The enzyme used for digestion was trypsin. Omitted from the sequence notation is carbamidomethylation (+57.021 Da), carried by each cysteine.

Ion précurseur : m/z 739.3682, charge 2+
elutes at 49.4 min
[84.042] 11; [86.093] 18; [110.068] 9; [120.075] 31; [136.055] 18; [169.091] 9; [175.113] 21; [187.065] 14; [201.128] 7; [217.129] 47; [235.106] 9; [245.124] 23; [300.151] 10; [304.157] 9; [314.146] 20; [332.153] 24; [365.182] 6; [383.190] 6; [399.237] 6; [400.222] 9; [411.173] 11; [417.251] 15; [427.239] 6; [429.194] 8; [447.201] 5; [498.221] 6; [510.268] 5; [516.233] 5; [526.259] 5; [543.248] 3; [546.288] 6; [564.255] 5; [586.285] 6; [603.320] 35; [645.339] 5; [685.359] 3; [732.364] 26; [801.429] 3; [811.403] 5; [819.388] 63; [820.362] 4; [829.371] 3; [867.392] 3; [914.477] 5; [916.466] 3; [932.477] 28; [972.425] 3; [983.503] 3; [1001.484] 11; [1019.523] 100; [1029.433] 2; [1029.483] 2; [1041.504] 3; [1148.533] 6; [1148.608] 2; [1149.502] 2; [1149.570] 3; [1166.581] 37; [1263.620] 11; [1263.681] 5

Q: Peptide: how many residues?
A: Number of residues: 13.

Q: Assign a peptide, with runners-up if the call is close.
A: VDPFSLSEGELER
Estimated confidence: almost certain

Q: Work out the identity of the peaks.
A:
1019.523,y9
819.388,y7
1166.581,y10
603.320,y5
932.477,y8
732.364,y6
175.113,y1
417.251,y3
1263.620,y11
1001.484,y9-H2O
235.106,int FS
400.222,y3-NH3
304.157,y2
201.128,int SL
546.288,y4
399.237,y3-H2O
586.285,y5-NH3
1148.533,y10-H2O
510.268,y9++
914.477,y8-H2O
1149.570,y10-NH3